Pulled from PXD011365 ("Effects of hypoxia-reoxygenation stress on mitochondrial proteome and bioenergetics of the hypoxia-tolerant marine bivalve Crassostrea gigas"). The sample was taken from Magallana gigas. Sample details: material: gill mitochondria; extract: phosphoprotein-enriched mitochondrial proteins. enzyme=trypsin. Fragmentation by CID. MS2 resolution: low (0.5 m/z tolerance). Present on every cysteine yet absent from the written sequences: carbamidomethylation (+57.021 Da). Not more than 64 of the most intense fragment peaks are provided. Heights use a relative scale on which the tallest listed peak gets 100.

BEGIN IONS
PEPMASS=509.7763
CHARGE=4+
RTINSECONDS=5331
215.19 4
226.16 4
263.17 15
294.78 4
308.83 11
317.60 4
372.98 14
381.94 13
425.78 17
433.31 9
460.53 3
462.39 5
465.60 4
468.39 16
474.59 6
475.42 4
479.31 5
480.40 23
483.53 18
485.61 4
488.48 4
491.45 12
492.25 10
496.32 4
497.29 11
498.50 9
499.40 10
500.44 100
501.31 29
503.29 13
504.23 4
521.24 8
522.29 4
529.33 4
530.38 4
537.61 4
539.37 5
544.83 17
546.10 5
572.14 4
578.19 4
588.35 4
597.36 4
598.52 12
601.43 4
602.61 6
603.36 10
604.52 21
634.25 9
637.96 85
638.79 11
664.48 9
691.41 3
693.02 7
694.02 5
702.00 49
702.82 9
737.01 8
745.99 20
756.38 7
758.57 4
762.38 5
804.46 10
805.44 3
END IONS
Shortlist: {"KPPPTLQWEGLKDLEER": "99%"}
Formula: C92H146N24O28; Mass error: +1.1 ppm; Intensity explained: 43%; Bonds covered: 8 of 16; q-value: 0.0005; Residues the ladder does not order: K1-P2, P3-T5, G10-D13, E15-R17
Peak annotations:
| m/z | ion |
|---|---|
| 637.96 | y_10(2+) |
| 702.00 | y_11(2+) |
| 480.40 | y_8(2+) |
| 604.52 | y_15(3+) |
| 745.99 | b_13(2+) |
| 544.83 | y_9(2+) |
| 425.78 | y_10(3+) |
| 468.39 | y_11(3+) |
| 381.94 | b_7(2+) |
| 503.29 | b_5-H2O |
| 634.25 | b_6 |
| 433.31 | y_3 |
| 737.01 | b_13-H2O(2+) |
| 521.24 | b_5 |
| 539.37 | b_9(2+) |
| 762.38 | b_7 |
| 226.16 | b_2 |
| 758.57 | y_12(2+) |